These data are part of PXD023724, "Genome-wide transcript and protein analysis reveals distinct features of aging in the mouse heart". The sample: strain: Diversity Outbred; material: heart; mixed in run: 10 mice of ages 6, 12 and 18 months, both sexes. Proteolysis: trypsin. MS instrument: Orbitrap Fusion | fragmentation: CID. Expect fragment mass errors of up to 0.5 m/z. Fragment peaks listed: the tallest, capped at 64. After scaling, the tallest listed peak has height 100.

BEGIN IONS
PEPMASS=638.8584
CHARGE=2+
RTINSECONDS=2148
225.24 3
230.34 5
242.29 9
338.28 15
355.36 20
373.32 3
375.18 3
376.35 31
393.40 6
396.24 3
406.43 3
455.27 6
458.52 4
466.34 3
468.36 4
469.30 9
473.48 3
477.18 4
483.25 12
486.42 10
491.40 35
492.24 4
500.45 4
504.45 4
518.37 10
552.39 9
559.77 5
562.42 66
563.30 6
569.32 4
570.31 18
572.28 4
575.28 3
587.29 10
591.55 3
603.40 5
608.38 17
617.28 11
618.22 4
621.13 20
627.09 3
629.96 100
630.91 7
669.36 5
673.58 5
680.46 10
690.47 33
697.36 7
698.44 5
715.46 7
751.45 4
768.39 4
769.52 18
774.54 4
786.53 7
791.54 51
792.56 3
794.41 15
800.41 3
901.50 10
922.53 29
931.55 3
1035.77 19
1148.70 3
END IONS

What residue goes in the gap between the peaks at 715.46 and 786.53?
A residue mass of 71.04, that of alanine (A), matches the observed gap of 71.07.

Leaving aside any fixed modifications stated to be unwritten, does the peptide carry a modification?
Yes. Modification entry: a TMT 6/10/11-plex tag on K9.

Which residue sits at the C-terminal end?
The residue is lysine (K).

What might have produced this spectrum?
QLLMTQADK[TMT6plex] (prob. 0.99)

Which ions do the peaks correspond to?
b2-NH3 225.24, b2 242.29, b3-NH3 338.28, b3 355.36, y1 376.35, b4-H2O 468.36, b4-NH3 469.30, b4 486.42, y2 491.40, y2 iso1 492.24, y7²⁺ 518.37, y3 562.42, y3 iso1 563.30, b5-H2O 569.32, b5-NH3 570.31, b5 587.29, parent-H2O²⁺ 629.96, y4 690.47, b6-H2O 697.36, b6 715.46, b7-H2O 768.39, b7-NH3 769.52, y5-NH3 774.54, b7 786.53, y5 791.54, y5 iso1 792.56, b8 901.50, y6 922.53, y7 1035.77, y8 1148.70